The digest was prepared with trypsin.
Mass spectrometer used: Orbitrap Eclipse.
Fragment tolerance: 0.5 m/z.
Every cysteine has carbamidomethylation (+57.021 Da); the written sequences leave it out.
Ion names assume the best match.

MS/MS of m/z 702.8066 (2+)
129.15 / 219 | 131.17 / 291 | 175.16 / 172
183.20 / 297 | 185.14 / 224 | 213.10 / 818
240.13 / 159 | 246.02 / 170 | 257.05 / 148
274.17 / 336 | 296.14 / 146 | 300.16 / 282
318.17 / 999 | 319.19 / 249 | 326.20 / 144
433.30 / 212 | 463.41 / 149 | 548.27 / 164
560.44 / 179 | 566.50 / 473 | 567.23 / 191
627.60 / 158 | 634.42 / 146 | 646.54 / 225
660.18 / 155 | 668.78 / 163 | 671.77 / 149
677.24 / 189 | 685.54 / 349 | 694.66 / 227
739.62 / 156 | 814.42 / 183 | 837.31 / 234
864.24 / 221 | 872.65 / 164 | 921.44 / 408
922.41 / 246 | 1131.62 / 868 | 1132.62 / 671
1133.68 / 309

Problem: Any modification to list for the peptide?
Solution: The answer is no.

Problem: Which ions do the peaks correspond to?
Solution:
mz,ion
175.16,y1
433.30,y4
548.27,y5
677.24,y6
921.44,y8
1131.62,y10
566.50,y10^2+
646.54,y11^2+
274.17,b2
922.41,y8 M+1
1132.62,y10 M+1

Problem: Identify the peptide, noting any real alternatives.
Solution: LCPIDEEDSGNR
Confidence: high, 99%